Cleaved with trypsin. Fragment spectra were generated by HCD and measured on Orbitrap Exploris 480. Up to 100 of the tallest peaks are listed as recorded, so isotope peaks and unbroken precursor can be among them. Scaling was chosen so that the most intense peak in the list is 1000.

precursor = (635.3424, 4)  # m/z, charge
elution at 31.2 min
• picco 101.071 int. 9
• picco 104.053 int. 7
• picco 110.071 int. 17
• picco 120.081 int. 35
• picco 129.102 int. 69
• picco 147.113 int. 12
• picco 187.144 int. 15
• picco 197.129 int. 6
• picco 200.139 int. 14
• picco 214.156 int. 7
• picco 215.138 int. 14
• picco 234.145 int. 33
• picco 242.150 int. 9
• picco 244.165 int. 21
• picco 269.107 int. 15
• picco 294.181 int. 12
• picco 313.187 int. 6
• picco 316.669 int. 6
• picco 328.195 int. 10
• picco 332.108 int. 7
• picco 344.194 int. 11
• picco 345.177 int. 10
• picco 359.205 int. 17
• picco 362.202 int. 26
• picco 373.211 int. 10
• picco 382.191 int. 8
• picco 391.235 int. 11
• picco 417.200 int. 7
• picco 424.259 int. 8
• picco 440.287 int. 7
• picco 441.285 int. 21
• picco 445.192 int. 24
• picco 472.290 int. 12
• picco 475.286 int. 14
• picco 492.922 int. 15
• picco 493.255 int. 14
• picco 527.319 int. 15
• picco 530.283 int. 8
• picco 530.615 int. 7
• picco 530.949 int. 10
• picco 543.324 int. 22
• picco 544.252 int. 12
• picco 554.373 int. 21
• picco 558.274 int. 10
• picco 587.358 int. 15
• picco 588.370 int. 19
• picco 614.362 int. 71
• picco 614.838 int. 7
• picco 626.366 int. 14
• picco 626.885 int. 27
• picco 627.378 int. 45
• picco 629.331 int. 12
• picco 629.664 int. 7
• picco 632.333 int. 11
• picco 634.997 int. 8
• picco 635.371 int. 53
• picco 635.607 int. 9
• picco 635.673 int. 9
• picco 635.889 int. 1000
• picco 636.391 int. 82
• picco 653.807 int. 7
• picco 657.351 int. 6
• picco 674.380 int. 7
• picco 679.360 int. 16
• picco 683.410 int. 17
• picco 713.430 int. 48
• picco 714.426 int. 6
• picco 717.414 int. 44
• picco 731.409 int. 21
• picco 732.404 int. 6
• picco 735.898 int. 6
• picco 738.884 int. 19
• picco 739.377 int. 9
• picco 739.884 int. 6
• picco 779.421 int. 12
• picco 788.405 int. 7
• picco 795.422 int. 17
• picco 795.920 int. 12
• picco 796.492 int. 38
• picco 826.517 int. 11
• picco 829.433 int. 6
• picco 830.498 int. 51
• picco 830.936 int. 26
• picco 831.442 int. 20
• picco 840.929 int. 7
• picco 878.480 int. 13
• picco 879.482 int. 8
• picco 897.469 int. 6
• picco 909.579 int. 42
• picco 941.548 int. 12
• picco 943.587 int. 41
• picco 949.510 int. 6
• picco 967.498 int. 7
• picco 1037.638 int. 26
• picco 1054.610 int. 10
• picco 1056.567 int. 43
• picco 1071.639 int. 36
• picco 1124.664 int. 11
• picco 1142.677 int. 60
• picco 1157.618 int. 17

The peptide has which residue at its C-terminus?
K, lysine.

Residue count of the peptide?
23 amino acid residues.

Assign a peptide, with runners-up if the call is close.
MHLLHLIASHHGELAFGSPVFPK (high, 99%)

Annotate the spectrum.
imm M 104.053, imm H 110.071, imm F 120.081, y1-H2O 129.102, y1 147.113, y2 244.165, b2 269.107, y5(2+) 294.181, b5(2+) 316.669, internal-PVF 344.194, b6(2+) 373.211, b3 382.191, y3 391.235, b13(3+) 492.922, b13(3+) 13C 493.255, y5 587.358, b5 632.333, y6-NH3 657.351, y6 674.380, y7 731.409, b13(2+) 738.884, b14(2+) 795.422, b14(2+) 13C 795.920, b15(2+) 830.936, b15(2+) 13C 831.442, y16(2+) 840.929, y8 878.480, y8 13C 879.482, y17(2+) 897.469, y9 949.510, b18-H2O(2+) 967.498
Looks chimeric with: ITDDLVAAISPR/2 at m/z 635.85, with b2 215.138, y3 359.205, b4 445.192, y4 472.290, y5 543.324, b5 558.274, y6 614.362, y7 713.430, y8 826.517, y10 1056.567, y11 1157.618